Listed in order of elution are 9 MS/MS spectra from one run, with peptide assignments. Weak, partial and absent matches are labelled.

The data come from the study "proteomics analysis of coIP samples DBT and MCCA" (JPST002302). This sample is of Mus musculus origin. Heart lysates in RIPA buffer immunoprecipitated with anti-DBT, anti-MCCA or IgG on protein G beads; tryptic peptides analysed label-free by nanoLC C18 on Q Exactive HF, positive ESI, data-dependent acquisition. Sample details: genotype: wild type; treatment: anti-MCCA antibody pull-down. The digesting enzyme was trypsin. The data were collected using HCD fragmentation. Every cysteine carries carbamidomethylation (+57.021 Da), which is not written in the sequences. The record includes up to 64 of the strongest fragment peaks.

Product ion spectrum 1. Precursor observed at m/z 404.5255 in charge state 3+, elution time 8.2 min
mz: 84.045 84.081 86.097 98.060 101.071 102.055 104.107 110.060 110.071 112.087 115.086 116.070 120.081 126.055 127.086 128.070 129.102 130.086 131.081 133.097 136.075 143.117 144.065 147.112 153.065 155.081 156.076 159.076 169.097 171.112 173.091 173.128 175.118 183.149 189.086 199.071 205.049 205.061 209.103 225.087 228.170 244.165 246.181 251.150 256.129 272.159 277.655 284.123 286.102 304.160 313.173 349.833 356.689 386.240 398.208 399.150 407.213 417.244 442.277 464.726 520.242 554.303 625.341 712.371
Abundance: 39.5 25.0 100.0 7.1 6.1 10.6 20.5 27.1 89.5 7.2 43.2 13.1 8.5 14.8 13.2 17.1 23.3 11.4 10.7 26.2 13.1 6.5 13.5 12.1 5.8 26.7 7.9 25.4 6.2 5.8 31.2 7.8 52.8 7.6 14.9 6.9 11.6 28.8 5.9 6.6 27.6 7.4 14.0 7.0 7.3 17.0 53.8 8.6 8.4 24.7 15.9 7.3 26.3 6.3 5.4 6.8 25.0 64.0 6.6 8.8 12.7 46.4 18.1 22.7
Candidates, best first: {"[Delta:H(2)C(2)]-EQDTSAHLER": 0.85}
Mods: an acetaldehyde adduct on the N-terminus
Monoisotopic mass: 1210.5578 Da
Order taken from the database: E1-Q2
Assigned peaks:
m/z 86.097: immonium L/I
m/z 110.071: immonium H
m/z 417.244: y(3)
m/z 277.655: y(4)++
m/z 175.118: y(1)
m/z 554.303: y(4)
m/z 84.045: immonium E-H2O
m/z 356.689: y(6)++
m/z 159.076: internal-SA
m/z 407.213: y(7)++
m/z 304.160: y(2)
m/z 712.371: y(6)
m/z 625.341: y(5)
m/z 128.070: a(1)
m/z 313.173: y(5)++
m/z 189.086: internal-TS
m/z 520.242: y(9)-NH3++
m/z 131.081: internal-SA-CO
m/z 102.055: immonium E
m/z 464.726: y(8)++
m/z 284.123: b(2)
m/z 256.129: a(2)
m/z 112.087: immonium R-NH3
m/z 251.150: internal-HL
m/z 399.150: b(3)
m/z 101.071: immonium Q
m/z 209.103: internal-AH
m/z 398.208: y(7)-H2O++

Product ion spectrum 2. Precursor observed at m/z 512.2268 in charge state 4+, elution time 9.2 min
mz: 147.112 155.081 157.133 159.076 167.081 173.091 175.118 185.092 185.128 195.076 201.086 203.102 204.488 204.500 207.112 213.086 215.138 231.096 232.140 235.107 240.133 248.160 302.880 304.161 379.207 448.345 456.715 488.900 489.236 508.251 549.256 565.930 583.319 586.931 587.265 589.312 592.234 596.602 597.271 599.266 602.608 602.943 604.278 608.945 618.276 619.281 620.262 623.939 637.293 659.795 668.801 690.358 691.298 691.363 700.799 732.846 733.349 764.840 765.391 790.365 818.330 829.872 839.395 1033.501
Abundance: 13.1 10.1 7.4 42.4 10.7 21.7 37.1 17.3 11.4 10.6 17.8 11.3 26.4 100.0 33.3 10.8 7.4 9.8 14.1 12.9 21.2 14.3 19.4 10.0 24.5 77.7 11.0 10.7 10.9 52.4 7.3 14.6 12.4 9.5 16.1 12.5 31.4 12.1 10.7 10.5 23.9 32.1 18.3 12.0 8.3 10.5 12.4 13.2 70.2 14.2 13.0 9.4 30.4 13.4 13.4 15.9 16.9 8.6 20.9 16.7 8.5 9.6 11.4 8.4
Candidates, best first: {"SAETEK[Carbamyl]EMANM[Oxidation]KEEFGR": 0.50}
Assigned peaks:
m/z 637.293: y(5)
m/z 508.251: y(4)
m/z 159.076: b(2)
m/z 175.118: y(1)
m/z 379.207: y(3)
m/z 765.391: y(6)
m/z 733.349: y(12)-CH4SO++ M+1
m/z 587.265: y(14)+++ M+1
m/z 732.846: y(12)-CH4SO++
m/z 232.140: y(2)
m/z 620.262: y(5)-NH3
m/z 456.715: y(7)++
m/z 619.281: y(5)-H2O
m/z 586.931: y(14)+++
m/z 764.840: y(12)++
m/z 1033.501: y(9)-CH4SO
m/z 549.256: y(9)++

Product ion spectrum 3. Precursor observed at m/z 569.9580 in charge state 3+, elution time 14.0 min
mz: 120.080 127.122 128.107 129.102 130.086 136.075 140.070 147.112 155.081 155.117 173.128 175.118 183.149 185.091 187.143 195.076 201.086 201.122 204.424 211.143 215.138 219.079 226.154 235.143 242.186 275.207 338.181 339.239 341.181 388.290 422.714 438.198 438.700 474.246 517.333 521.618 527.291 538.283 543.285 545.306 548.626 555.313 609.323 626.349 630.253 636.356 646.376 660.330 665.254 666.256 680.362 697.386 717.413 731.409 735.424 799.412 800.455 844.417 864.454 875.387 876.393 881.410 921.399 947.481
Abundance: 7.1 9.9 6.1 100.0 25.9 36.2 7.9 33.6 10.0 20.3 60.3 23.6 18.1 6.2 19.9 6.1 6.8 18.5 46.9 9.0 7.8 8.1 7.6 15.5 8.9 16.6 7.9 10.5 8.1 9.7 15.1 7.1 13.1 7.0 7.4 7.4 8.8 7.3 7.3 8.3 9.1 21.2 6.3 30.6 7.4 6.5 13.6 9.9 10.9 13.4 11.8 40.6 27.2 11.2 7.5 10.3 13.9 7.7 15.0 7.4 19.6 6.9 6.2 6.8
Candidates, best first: {"[Acetyl]-KAITDAAMM[Oxidation]AEELKK": 0.35, "K[Acetyl]AITDAAMM[Oxidation]AEELKK": 0.05}
The doubt is over which residue is modified.
Assigned peaks, taking the likeliest candidate:
m/z 129.102: y(1)-H2O
m/z 147.112: y(1)
m/z 717.413: y(6)
m/z 130.086: y(1)-NH3
m/z 275.207: y(2)
m/z 422.714: b(8)++
m/z 864.454: y(7)
m/z 646.376: y(5)
m/z 388.290: y(3)
m/z 548.626: prec-CH4SO+++
m/z 844.417: b(8)
m/z 517.333: y(4)

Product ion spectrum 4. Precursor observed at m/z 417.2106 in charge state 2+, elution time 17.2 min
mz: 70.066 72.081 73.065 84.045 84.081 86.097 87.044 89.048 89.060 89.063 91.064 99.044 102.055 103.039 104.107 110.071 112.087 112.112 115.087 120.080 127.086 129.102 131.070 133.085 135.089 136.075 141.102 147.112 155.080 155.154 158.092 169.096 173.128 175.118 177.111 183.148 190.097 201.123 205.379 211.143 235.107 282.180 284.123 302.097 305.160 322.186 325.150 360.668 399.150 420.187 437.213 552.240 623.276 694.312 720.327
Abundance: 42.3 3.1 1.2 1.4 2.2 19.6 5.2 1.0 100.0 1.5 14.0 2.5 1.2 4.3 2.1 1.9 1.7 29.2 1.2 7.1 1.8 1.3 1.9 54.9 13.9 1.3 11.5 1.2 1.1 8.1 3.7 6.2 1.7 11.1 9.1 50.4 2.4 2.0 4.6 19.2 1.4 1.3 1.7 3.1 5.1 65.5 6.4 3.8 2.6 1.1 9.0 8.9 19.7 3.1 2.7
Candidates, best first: {"[Delta:H(2)C(2)]-LAADDFR": 0.90}
Mods: an acetaldehyde adduct on the N-terminus
Monoisotopic mass: 832.4079 Da
Order taken from the database: none
Assigned peaks:
m/z 322.186: y(2)
m/z 183.148: a(2)
m/z 112.112: a(1)
m/z 623.276: y(5)
m/z 86.097: immonium L/I
m/z 211.143: b(2)
m/z 175.118: y(1)
m/z 437.213: y(3)
m/z 552.240: y(4)
m/z 120.080: immonium F
m/z 305.160: y(2)-NH3
m/z 158.092: y(1)-NH3
m/z 694.312: y(6)
m/z 302.097: internal-ADD
m/z 112.087: immonium R-NH3
m/z 282.180: b(3)
m/z 420.187: y(3)-NH3

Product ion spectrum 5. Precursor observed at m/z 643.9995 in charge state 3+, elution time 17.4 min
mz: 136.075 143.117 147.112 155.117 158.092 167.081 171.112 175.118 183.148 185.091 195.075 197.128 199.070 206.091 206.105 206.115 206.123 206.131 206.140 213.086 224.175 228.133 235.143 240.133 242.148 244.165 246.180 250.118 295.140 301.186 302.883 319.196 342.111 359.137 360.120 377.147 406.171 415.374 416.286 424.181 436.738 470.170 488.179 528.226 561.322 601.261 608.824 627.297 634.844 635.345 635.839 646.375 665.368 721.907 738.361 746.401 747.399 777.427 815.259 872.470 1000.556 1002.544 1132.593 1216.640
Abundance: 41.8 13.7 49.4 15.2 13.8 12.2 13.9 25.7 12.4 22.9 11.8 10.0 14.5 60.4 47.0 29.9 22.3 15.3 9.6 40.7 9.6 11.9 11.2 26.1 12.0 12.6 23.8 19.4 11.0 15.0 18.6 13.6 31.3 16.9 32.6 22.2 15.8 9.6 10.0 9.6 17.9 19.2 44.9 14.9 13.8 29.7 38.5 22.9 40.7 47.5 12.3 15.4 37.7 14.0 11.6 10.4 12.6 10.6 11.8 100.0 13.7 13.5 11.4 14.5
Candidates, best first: {"[Delta:H(2)C(2)]-EGM[Oxidation]QLISEKPETEAVVK": 0.90}
Mods: an acetaldehyde adduct on the N-terminus and oxidation on M3
Monoisotopic mass: 1928.9765 Da
From protein: Spectrin beta chain, non-erythrocytic 1 (Sptbn1, Q62261)
Order taken from the database: E1-G2, S7-E8, P10-E11, T12-E13, A14-V15
Assigned peaks:
m/z 872.470: y(8)
m/z 147.112: y(1)
m/z 488.179: b(4)
m/z 213.086: b(2)
m/z 608.824: y(11)++
m/z 665.368: y(12)++
m/z 360.120: b(3)
m/z 342.111: b(3)-H2O
m/z 601.261: b(5)
m/z 246.180: y(2)
m/z 185.091: a(2)
m/z 627.297: internal-PETEAV
m/z 470.170: b(4)-H2O
m/z 436.738: y(8)++
m/z 646.375: y(6)
m/z 528.226: internal-PETEA
m/z 1216.640: y(11)
m/z 721.907: y(13)++
m/z 171.112: internal-AV
m/z 143.117: internal-AV-CO
m/z 1000.556: y(9)
m/z 242.148: internal-QL
m/z 195.075: b(2)-H2O
m/z 777.427: y(14)-NH3++
m/z 416.286: y(4)
m/z 424.181: b(4)-CH4SO

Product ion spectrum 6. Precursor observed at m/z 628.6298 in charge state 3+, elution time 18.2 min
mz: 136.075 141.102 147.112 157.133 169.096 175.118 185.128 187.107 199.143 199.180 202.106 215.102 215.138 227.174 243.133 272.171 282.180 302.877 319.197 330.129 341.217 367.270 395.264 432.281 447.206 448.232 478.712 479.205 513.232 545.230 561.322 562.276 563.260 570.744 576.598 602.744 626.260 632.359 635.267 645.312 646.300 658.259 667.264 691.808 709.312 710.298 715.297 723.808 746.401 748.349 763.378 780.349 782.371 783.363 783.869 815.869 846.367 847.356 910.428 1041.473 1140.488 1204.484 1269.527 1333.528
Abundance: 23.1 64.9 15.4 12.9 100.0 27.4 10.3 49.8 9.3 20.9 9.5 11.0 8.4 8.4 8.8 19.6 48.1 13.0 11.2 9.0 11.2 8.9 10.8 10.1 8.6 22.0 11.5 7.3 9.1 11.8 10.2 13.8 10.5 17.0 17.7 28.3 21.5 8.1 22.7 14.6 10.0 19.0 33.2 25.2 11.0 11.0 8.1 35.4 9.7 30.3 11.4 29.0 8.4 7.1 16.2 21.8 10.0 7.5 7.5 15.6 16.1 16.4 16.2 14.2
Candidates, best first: {"GVPALIEN[Deamidated]DQHM[Oxidation]NCIR": 0.90}
Mods: deamidation on N8 and oxidation on M12
Monoisotopic mass: 1882.8666 Da
From protein: Glycogen debranching enzyme (Agl, F8VPN4)
Order taken from the database: G1-V2, D9-Q10, C14-I15
Assigned peaks:
m/z 282.180: internal-PAL
m/z 723.808: y(11)++
m/z 667.264: y(10)++
m/z 748.349: y(12)-CH4SO++
m/z 780.349: y(12)++
m/z 602.744: y(9)++
m/z 175.118: y(1)
m/z 691.808: y(11)-CH4SO++
m/z 635.267: y(10)-CH4SO++
m/z 448.232: y(3)
m/z 815.869: y(13)++
m/z 658.259: y(10)-H2O++
m/z 576.598: y(14)+++
m/z 570.744: y(9)-CH4SO++
m/z 1204.484: y(9)
m/z 783.869: y(13)-CH4SO++
m/z 1269.527: y(10)-CH4SO
m/z 1140.488: y(9)-CH4SO
m/z 645.312: y(5)-CH4SO
m/z 1333.528: y(10)
m/z 562.276: y(4)
m/z 545.230: y(8)++
m/z 709.312: y(5)
m/z 395.264: internal-PALI
m/z 846.367: y(6)
m/z 513.232: y(8)-CH4SO++
m/z 782.371: y(6)-CH4SO
m/z 715.297: y(11)-NH3++
m/z 910.428: y(7)-CH4SO
m/z 479.205: y(7)-NH3++

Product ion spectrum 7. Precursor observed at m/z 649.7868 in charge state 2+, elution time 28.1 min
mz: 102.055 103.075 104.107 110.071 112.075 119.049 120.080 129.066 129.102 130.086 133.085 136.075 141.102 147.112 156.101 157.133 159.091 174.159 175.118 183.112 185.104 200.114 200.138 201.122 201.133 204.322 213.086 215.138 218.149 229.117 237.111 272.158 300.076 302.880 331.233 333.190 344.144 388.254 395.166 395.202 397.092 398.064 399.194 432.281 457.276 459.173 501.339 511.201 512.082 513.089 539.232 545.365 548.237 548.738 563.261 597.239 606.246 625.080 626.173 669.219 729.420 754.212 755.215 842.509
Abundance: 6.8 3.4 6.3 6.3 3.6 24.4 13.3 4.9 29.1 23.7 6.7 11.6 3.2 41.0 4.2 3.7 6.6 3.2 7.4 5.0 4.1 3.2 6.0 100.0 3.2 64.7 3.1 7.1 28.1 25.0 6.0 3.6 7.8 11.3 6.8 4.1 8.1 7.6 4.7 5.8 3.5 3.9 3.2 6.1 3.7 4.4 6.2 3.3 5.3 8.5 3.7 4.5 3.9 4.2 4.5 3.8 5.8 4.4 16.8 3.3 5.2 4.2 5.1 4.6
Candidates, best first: {"DIDDLELTLAK, carrying an iron(III) ion in place of three protons (+52.911 Da) at an undetermined site": 0.90}
Assigned peaks:
m/z 201.122: a(2)
m/z 147.112: y(1)
m/z 129.102: y(1)-H2O
m/z 218.149: y(2)
m/z 229.117: b(2)
m/z 130.086: y(1)-NH3
m/z 344.144: b(3)
m/z 102.055: immonium E
m/z 331.233: y(3)
m/z 432.281: y(4)
m/z 200.138: y(2)-H2O
m/z 512.082: b(4)
m/z 545.365: y(5)
m/z 754.212: b(6)

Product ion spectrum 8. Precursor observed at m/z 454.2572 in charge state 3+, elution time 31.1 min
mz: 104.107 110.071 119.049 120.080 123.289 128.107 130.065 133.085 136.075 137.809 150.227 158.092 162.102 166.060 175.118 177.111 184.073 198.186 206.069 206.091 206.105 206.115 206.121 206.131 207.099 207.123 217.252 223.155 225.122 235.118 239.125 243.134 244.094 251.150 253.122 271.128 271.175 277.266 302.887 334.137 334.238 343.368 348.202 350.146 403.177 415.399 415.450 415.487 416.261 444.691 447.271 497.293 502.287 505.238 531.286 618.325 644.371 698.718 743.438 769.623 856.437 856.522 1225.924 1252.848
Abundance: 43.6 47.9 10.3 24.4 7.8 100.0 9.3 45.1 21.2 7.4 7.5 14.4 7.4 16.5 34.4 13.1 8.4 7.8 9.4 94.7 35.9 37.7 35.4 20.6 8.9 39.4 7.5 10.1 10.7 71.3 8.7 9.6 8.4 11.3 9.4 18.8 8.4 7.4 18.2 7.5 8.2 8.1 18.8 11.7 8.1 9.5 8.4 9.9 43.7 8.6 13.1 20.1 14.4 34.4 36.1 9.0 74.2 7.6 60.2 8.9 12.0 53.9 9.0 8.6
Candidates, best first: {"[Acetyl]-LDPHLVLDQLR": 0.85}
Mods: acetylation on the N-terminus
Monoisotopic mass: 1359.7510 Da
Order taken from the database: L1-D2, Q9-L10
Assigned peaks:
m/z 128.107: a(1)
m/z 644.371: y(5)
m/z 235.118: internal-PH
m/z 743.438: y(6)
m/z 856.522: y(7)
m/z 110.071: immonium H
m/z 416.261: y(3)
m/z 207.123: internal-PH-CO
m/z 531.286: y(4)
m/z 175.118: y(1)
m/z 505.238: b(4)
m/z 497.293: y(8)++
m/z 348.202: internal-PHL
m/z 271.128: b(2)
m/z 158.092: y(1)-NH3
m/z 447.271: internal-PHLV
m/z 350.146: internal-DPH
m/z 251.150: internal-HL
m/z 223.155: internal-HL-CO
m/z 243.134: a(2)
m/z 253.122: b(4)++
m/z 618.325: b(5)
m/z 271.175: y(2)-NH3
m/z 244.094: internal-DQ

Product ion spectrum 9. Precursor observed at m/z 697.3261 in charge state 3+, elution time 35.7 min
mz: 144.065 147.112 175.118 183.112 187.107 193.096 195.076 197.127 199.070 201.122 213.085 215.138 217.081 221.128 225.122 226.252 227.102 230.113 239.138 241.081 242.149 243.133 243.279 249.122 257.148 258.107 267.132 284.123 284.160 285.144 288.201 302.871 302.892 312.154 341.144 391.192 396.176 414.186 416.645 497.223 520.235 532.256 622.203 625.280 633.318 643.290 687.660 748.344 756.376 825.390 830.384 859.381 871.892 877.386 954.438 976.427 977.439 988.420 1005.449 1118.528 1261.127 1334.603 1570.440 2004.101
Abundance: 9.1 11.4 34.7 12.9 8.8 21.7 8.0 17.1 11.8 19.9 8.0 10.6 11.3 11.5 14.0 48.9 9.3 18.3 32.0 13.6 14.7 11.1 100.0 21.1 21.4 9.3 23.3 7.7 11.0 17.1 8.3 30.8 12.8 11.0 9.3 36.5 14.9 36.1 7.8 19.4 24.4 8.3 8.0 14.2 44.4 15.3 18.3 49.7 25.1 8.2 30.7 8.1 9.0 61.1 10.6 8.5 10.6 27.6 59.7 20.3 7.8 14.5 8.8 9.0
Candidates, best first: {"[Acetyl]-ELETQISELQEDLESER": 0.60}
Assigned peaks:
m/z 877.386: y(7)
m/z 1005.449: y(8)
m/z 748.344: y(6)
m/z 633.318: y(5)
m/z 391.192: y(3)
m/z 414.186: b(3)
m/z 175.118: y(1)
m/z 830.384: y(14)-NH3++
m/z 988.420: y(8)-NH3
m/z 756.376: b(6)
m/z 520.235: y(4)
m/z 267.132: b(2)-H2O
m/z 257.148: a(2)
m/z 1118.528: y(9)
m/z 201.122: internal-IS
m/z 497.223: b(4)-H2O
m/z 230.113: internal-TQ
m/z 285.144: b(2)
m/z 643.290: b(5)
m/z 396.176: b(3)-H2O
m/z 242.149: internal-QI
m/z 1334.603: y(11)
m/z 625.280: b(5)-H2O
m/z 225.122: internal-LE-H2O
m/z 183.112: internal-IS-H2O
m/z 199.070: internal-SE-H2O
m/z 217.081: internal-SE
m/z 243.133: internal-LE
m/z 215.138: internal-LE-CO
m/z 954.438: b(8)-H2O
m/z 258.107: internal-QE
m/z 144.065: a(1)
m/z 825.390: b(7)-H2O
m/z 859.381: y(7)-H2O